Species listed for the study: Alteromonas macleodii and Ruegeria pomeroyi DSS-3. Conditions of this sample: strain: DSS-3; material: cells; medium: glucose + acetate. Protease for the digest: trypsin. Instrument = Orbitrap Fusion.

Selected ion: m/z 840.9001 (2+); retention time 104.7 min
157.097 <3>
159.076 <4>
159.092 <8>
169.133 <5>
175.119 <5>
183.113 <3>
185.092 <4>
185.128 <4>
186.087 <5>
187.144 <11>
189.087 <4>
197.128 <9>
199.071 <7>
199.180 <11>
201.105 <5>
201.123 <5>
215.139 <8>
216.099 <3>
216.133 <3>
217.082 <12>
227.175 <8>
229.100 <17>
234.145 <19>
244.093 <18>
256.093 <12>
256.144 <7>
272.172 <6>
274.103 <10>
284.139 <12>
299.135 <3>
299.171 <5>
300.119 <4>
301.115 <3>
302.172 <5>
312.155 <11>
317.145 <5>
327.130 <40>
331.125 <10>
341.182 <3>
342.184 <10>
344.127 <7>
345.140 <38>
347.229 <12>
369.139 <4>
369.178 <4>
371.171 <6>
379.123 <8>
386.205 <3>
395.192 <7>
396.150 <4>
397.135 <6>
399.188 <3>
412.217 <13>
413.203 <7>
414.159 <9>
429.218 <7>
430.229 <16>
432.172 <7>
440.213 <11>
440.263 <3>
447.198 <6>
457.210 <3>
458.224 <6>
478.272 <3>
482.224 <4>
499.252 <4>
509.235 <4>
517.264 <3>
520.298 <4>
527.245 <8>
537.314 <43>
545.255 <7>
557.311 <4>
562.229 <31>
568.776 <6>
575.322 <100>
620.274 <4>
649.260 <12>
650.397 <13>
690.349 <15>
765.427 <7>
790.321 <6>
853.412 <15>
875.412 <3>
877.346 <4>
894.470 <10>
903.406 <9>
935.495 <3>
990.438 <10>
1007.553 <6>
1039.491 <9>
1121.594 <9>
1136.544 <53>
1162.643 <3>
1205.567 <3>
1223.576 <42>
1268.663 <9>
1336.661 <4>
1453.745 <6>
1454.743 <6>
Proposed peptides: {"AGDTISPWYDPMISK": "confident, 99%"}
Modified residues: none
Chemical formula: C76H113N17O24S
Precursor mass error: -0.5 ppm
Share of listed intensity explained: 66%
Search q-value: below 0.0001
Protein: Methylcrotonyl-CoA carboxylase, alpha subunit (mccA, Q5LPR0)
Position in protein: 376-390
Neutral mass: 1679.786 Da
Order not fixed by the main ion series: A1-D3, S14-K15
Labelled peaks: {"y2": 234.145, "y3": 347.229, "y4": 478.272, "y5": 575.322, "y6": 690.349, "y7": 853.412, "y8": 1039.491, "y9": 1136.544, "y9^2": 568.776, "y10": 1223.576, "y11": 1336.661, "b3": 244.093, "b4": 345.140, "b5": 458.224, "b6": 545.255, "y2-18": 216.133, "y5-18": 557.311, "y10-18": 1205.567, "b4-18": 327.130, "b5-18": 440.213, "b6-18": 527.245, "a3": 216.099, "a4": 317.145, "a5": 430.229, "a6": 517.264, "int SP-28": 157.097, "int IS-18": 183.113, "int SP": 185.092, "int TI-28": 187.144, "int DT-28": 189.087, "int TI-18": 197.128, "int DT-18": 199.071, "int PM-28": 201.105, "int IS": 201.123, "int TI": 215.139, "int DT": 217.082, "int PM": 229.100, "int GDT-18": 256.093, "int PW-28": 256.144, "int GDT": 274.103, "int PW": 284.139, "int TIS": 302.172, "int PMI": 342.184, "int DPM": 344.127, "int SPW": 371.171, "int PMIS": 429.218, "int DPMI": 457.210, "int PWYD": 562.229, "int PWYDPM": 790.321, "W immonium": 159.092}
Probable co-eluting peptide: ILGQFNLEDIPPAPR (2+, m/z 840.46): y1 175.119, b2 227.175, y2 272.172, y4 440.263, y5 537.314, y6 650.397, y7 765.427, y8 894.470, y9 1007.553, y10 1121.594, y11 1268.663, y13 1453.745